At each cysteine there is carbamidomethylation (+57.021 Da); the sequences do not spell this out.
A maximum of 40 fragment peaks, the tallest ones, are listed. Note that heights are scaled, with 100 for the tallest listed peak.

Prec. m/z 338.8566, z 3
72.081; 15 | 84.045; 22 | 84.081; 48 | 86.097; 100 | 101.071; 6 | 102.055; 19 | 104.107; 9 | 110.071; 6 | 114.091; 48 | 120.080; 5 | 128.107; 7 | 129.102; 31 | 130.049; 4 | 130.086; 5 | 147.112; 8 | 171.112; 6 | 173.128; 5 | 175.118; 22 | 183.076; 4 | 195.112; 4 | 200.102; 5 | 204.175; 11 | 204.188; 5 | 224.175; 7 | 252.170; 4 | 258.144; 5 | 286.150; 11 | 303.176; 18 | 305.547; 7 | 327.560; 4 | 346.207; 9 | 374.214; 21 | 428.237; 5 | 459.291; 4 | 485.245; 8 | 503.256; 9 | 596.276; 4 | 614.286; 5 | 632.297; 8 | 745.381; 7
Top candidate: VAVLENQNK
Est. probability: 99%
Monoisotopic mass: 1013.5506 Da | Intensity explained: 57% | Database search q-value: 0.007 | Observed mass: 1013.548 Da | Order not shown by the fragments: V1-A2, Q7-N8
Identified fragments:
mz,ion
86.097,Imm-L/I
84.081,Imm-K-NH3
129.102,y1-H2O
84.045,Imm-E-H2O
102.055,Imm-E
72.081,Imm-V
503.256,y4
147.112,y1
485.245,y4-H2O
632.297,y5
745.381,y6
101.071,Imm-Q
171.112,b2
130.086,y1-NH3
614.286,y5-H2O
252.170,b3-H2O
195.112,y3^2+

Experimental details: Derived from Mus musculus. Experimental condition: genotype: wild type; treatment: anti-MCCA antibody pull-down. The proteins were cleaved with trypsin. The instrument in this experiment was Q Exactive; ions were fragmented by HCD.